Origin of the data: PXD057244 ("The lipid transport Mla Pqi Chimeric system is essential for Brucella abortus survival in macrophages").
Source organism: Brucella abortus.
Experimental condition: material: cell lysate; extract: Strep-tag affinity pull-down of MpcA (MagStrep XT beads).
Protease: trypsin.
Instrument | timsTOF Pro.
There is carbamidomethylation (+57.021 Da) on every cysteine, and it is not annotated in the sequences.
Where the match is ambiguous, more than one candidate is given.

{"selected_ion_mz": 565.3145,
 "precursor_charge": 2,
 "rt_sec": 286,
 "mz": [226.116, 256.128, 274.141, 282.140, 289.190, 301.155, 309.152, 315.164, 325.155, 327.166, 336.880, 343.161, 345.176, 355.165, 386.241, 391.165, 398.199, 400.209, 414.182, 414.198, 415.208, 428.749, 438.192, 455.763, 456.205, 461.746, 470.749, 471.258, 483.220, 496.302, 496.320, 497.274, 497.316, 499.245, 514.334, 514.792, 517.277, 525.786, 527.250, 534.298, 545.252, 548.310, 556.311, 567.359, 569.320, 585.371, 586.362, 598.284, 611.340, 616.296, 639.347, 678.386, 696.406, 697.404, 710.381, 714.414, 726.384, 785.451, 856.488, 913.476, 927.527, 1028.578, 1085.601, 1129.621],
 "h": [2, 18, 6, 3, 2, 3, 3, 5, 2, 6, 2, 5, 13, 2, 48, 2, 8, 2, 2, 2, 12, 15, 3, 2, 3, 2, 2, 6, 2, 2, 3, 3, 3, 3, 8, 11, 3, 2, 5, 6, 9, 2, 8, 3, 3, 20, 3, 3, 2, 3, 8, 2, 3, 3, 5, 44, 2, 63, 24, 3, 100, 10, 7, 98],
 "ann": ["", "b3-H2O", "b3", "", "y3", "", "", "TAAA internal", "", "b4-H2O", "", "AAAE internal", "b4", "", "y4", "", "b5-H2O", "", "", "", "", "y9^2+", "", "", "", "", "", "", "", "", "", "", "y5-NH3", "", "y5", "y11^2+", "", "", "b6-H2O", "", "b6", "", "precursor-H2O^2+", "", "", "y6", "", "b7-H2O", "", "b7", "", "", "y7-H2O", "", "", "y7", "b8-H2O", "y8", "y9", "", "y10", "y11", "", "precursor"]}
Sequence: TTAAAEAKPAAK - secure
Mods: none
Chemical formula: C48H84N14O17
Explained intensity: 82%
Bond coverage: 9 of 11
Source protein: ATP synthase subunit beta (atpD, Q57B88)
Protein positions: 9-20
Species: Brucella abortus
Measured neutral mass: 1128.614 Da